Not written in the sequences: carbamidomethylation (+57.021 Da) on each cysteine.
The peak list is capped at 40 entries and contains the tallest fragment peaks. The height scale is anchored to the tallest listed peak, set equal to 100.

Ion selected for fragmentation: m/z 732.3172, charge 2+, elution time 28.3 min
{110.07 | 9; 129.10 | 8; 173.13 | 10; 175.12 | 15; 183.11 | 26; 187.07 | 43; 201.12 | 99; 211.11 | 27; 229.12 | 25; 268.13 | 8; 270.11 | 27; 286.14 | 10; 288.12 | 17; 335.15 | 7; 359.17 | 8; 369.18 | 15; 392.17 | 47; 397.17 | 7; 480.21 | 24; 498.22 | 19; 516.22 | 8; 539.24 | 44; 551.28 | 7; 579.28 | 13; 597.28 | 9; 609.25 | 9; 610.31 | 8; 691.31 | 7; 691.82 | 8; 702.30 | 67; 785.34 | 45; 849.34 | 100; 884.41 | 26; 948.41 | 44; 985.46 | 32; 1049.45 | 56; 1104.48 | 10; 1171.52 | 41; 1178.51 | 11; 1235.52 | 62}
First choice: EVGETVM(+15.99)YFGCR
ID confidence: high, 99%
Could also be: -
Mods: oxidation on M7
Elemental formula: C62H94N16O21S2
Intensity explained: 85%
Measured neutral mass: 1462.620 Da
Peaks accounted for: 175.12 y1, 187.07 internal GE, 201.12 a2, 211.11 b2-H2O, 229.12 b2, 268.13 b3-H2O, 270.11 internal GET-H2O, 286.14 b3, 288.12 internal GET, 335.15 y2, 392.17 y3, 397.17 b4-H2O, 498.22 b5-H2O, 539.24 y4, 597.28 b6-H2O, 609.25 y10-H2O++, 702.30 y5, 785.34 y6-CH4SO, 849.34 y6, 884.41 y7-CH4SO, 948.41 y7, 985.46 y8-CH4SO, 1049.45 y8, 1171.52 y10-CH4SO, 1178.51 y9, 1235.52 y10

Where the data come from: Biological source: Scophthalmus maximus. Recorded for this sample: material: liver lipid droplets; time: 48 hours post-injection; treatment: PBS injection (control). Proteins were proteolysed with trypsin. Acquisition details: instrument Q Exactive HF, fragmentation HCD.